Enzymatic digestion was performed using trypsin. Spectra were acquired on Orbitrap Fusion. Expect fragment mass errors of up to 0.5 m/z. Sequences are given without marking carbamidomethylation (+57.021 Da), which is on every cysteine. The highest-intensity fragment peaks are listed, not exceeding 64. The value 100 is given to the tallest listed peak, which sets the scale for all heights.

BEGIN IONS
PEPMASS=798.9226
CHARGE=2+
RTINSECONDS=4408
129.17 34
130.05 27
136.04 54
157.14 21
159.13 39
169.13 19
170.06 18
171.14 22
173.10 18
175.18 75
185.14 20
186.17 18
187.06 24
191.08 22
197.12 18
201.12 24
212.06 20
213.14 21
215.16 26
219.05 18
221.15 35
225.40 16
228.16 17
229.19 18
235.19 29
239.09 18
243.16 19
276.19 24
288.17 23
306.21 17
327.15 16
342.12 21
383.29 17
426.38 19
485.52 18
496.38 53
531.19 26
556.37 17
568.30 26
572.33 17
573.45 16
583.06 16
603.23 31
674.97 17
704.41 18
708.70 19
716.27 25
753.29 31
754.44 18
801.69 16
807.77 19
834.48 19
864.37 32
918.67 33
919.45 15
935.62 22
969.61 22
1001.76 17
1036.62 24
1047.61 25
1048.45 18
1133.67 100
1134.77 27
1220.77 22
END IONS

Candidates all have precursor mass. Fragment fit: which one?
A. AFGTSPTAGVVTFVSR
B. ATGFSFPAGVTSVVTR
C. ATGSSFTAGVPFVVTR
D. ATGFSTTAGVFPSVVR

Chosen: A (AFGTSPTAGVVTFVSR).

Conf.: 99%
Fragment annotation:
157.14 y1-H2O
175.18 y1
191.08 a2
201.12 b2-H2O
219.05 b2
276.19 b3
864.37 y8
935.62 y9
1036.62 y10
1133.67 y11
1134.77 y11 isotope
1220.77 y12